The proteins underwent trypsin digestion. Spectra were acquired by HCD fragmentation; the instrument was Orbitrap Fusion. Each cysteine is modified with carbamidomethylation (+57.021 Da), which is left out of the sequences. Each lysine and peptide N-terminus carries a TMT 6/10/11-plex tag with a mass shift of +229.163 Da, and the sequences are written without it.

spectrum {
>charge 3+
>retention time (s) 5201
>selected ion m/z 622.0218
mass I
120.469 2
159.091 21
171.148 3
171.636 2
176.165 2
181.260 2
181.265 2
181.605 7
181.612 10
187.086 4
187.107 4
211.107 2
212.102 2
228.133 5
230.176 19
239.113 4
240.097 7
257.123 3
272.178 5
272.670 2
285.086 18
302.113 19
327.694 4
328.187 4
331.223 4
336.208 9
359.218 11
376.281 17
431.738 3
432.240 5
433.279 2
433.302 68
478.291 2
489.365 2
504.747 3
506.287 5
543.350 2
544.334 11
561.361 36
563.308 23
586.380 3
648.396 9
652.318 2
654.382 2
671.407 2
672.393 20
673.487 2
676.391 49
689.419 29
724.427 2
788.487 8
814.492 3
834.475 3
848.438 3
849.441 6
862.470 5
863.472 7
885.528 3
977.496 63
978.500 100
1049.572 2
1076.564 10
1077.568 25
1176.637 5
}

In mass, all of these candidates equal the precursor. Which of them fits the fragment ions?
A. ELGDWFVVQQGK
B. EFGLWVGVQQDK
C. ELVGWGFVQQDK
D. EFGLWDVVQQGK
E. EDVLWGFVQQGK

Candidate D.

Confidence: 0.99
Peak labels:
ion	m/z
imm(W)	159.09
y3-NH3++	272.67
a1+	331.22
b1+	359.22
y1+	376.28
y2+	433.30
a2+	478.29
b2+	506.29
y3-H2O+	543.35
y3-NH3+	544.33
y3+	561.36
b3+	563.31
a4+	648.40
y4-H2O+	671.41
y4-NH3+	672.39
b4+	676.39
y4+	689.42
y5+	788.49
a5+	834.48
b5+	862.47
b6+	977.50
b7+	1076.56